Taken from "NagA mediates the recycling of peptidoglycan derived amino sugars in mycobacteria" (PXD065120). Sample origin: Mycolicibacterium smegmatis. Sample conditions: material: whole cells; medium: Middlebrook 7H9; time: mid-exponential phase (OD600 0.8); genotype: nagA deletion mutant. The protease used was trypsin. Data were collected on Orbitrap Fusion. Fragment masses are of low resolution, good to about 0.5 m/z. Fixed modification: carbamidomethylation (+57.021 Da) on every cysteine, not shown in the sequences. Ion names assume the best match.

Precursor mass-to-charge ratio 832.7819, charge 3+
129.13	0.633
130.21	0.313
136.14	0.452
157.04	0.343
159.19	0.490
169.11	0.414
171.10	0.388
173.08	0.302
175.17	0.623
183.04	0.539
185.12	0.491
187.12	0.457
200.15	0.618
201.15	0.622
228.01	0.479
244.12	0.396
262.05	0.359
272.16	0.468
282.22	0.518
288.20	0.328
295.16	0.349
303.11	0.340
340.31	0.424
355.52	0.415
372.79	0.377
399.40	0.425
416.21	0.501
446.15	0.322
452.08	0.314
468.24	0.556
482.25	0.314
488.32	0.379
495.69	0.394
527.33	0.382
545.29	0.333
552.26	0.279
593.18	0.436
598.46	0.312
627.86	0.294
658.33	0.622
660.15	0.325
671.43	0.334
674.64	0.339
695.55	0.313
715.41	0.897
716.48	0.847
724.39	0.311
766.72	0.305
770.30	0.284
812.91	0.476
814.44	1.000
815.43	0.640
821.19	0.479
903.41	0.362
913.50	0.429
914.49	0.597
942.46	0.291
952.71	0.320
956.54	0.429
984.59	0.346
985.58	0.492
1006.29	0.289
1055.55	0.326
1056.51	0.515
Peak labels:
157.04: y1-H2O
175.17: y1
187.12: b2
303.11: y3
416.21: y4
468.24: b5
545.29: y5
552.26: b10^2+
658.33: y6
715.41: y7
814.44: y8
815.43: y8 iso1
913.50: y9
984.59: y10
1006.29: y20-H2O^2+
1055.55: y11
Peptide matches:
  VSPLAVQM[Oxidation]IM[Oxidation]PNGAAAVVGLELGAR: 0.99
Modifications: oxidation on M8 and oxidation on M10
Molecular formula: C108H186N30O33S2
Calculated monoisotopic mass: 2495.3240 Da
Error: -0.1 ppm
Explained intensity: 29%
Bond coverage: 13 of 24
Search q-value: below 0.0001
Protein: 3-oxoacyl-(Acyl-carrier-protein) synthase 1 KasA (kasA, I7FPP0)
Measured neutral mass: 2495.324 Da